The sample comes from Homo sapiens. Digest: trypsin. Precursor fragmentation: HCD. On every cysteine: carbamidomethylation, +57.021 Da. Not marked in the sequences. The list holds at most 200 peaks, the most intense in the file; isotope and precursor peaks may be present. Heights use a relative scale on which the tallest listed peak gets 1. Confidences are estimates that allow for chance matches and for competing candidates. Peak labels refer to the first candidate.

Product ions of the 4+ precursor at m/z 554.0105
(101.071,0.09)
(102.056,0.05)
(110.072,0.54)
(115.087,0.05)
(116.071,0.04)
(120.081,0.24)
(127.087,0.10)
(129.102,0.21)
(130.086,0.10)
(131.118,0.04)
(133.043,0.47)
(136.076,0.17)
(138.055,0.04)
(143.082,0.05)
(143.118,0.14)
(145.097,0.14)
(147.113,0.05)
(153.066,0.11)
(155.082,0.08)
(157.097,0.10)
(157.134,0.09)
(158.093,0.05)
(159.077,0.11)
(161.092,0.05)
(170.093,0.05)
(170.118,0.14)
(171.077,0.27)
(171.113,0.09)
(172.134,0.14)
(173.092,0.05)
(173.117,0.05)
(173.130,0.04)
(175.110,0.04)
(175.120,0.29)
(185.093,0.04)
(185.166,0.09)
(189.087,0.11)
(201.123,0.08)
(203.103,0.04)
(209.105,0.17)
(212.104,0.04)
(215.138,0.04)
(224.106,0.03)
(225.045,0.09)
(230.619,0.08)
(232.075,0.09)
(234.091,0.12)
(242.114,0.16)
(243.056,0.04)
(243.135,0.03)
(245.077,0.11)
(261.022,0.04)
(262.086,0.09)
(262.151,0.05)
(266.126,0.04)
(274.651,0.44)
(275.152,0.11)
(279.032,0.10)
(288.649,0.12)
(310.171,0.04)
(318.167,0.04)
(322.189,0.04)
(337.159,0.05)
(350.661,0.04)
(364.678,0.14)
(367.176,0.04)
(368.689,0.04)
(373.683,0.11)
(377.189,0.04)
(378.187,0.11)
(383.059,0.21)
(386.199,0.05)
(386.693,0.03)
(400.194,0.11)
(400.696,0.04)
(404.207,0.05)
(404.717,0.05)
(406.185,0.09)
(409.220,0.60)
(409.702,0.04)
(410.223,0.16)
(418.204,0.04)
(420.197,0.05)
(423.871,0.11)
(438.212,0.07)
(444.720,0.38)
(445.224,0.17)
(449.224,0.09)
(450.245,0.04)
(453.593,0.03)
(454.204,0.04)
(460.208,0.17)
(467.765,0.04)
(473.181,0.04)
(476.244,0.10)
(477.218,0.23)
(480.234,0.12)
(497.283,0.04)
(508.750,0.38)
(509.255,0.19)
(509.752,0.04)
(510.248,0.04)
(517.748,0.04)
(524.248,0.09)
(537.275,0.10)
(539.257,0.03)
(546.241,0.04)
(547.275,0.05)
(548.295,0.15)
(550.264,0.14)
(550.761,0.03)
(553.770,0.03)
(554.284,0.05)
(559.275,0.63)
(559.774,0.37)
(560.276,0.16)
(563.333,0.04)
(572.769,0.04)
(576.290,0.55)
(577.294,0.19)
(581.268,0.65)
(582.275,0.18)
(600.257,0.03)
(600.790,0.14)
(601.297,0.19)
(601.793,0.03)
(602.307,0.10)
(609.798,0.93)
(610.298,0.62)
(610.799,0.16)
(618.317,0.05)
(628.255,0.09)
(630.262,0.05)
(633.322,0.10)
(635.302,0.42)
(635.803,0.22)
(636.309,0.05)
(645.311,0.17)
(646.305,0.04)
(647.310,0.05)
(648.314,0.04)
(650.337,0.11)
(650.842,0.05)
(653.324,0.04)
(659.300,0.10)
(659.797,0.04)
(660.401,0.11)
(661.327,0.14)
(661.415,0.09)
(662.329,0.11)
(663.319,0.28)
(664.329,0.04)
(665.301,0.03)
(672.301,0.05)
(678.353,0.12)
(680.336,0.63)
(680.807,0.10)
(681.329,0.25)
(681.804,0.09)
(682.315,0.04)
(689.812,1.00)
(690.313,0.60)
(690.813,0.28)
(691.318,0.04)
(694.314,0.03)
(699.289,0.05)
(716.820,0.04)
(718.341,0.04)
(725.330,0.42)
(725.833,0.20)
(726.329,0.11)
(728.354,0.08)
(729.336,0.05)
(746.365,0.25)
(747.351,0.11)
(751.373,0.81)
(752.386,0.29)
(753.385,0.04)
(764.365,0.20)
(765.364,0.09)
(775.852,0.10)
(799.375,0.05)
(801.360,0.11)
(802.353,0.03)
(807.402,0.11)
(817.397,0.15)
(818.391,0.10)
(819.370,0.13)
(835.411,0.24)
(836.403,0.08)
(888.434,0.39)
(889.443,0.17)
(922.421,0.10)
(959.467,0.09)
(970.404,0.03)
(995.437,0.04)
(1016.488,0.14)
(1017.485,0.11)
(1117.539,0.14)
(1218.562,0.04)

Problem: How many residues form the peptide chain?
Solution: Residues: 22.

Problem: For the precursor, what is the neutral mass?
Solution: (m/z − 1.00728) × 4 = 2212.013 Da.

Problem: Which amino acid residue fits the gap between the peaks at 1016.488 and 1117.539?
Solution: The separation is 101.051, consistent with threonine (T) at residue mass 101.048.

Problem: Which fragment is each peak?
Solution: 175.120 = y1, 322.189 = y2, 409.220 = y3, 524.248 = y4, 581.268 = y5, 680.336 = y6, 751.373 = y7, 888.434 = y8, 444.720 = y8(2+), 959.467 = y9, 480.234 = y9(2+), 1016.488 = y10, 508.750 = y10(2+), 1117.539 = y11, 559.275 = y11(2+), 609.798 = y12(2+), 689.812 = y13(2+), 460.208 = y13(3+), 725.330 = y14(2+), 775.852 = y15(2+), 819.370 = y16(2+), 155.082 = b2, 406.185 = b4, 477.218 = b5, 576.290 = b6, 288.649 = b6(2+), 663.319 = b7, 764.365 = b8, 835.411 = b9, 418.204 = b9(2+), 995.437 = b10, 158.093 = y1-17, 550.264 = y11-18(2+), 600.790 = y12-18(2+), 680.807 = y13-18(2+), 716.820 = y14-17(2+), 645.311 = b7-18, 746.365 = b8-18, 747.351 = b8-17, 373.683 = b8-18(2+), 817.397 = b9-18, 127.087 = a2, 378.187 = a4, 449.224 = a5, 548.295 = a6, 129.102 = internal VG-28, 143.118 = internal AV-28, 145.097 = internal TA-28, 157.097 = internal VG, 159.077 = internal TG, 161.092 = internal ST-28, 171.077 = internal ST-18, 171.113 = internal AV, 173.092 = internal TA, 175.110 = internal TT-28, 185.093 = internal TT-18, 189.087 = internal ST, 203.103 = internal TT, 209.105 = internal HA, 212.104 = internal PN, 232.075 = internal AC, 234.091 = internal CT-28, 262.086 = internal CT, 266.126 = internal GAH, 367.176 = internal TGAH, 420.197 = internal PNHA, 110.072 = imm H, 120.081 = imm F, 133.043 = imm C(cam), 410.223 = y3 13C, 445.224 = y8(2+) 13C, 509.255 = y10(2+) 13C, 509.752 = y10(2+) 13C2, 550.761 = y11-18(2+) 13C, 559.774 = y11(2+) 13C, 560.276 = y11(2+) 13C2, 577.294 = b6 13C, 582.275 = y5 13C, 610.298 = y12(2+) 13C, 610.799 = y12(2+) 13C2, 690.313 = y13(2+) 13C, 690.813 = y13(2+) 13C2, 691.318 = y13(2+) 13C3, 725.833 = y14(2+) 13C, 726.329 = y14(2+) 13C2, 765.364 = b8 13C, 889.443 = y8 13C, 1017.485 = y10 13C

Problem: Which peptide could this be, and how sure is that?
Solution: GPNHAVSTACTTGAHAVGDSFR
Confidence: 99%
Other contenders: none in contention

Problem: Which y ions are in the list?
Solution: y1, y2, y3, y4, y5, y6, y7, y8, y9, y10, y11, y12, y13, y14, y15 and y16.

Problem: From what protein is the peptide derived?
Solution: 3-oxoacyl-[acyl-carrier-protein] synthase, mitochondrial (OXSM, Q9NWU1), residues 200 to 221.

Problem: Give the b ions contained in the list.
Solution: b2, b4, b5, b6, b7, b8, b9 and b10.

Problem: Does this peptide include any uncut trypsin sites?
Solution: None.